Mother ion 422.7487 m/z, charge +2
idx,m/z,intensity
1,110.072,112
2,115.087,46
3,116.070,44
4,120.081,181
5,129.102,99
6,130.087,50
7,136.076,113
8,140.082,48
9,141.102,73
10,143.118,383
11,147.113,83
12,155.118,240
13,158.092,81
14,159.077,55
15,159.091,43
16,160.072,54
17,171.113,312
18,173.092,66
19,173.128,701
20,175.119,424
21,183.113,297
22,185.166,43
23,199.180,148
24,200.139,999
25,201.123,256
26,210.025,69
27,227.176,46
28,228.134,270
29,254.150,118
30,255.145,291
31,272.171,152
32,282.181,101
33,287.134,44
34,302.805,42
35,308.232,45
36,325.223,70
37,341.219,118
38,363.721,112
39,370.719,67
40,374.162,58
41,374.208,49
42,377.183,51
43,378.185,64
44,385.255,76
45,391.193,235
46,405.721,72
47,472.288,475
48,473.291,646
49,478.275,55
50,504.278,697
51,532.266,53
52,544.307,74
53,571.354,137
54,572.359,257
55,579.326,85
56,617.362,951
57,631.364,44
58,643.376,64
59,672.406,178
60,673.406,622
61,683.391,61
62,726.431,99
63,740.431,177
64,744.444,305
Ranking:
1) NLLLSER: 90%
PTMs: none; Share of listed intensity explained: 32%; Bond coverage: 4 of 6; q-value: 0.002; Order taken from the database: N1-L2, S5-E6
Peaks accounted for: y1 175.119, y3 391.193, y4 504.278, y5 617.362, b2 228.134, b3 341.219, y1-NH3 158.092, y2-NH3 287.134, a2 200.139
Likely also present: VATVSLPR, 2+, precursor 421.76. Ions: b2 171.113, y2 272.171, y3 385.255, y4 472.288, y5 571.354, y6 672.406

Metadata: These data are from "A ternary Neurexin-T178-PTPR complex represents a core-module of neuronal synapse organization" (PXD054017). Species in the dataset: Mus musculus and Rattus norvegicus. The digesting enzyme was trypsin.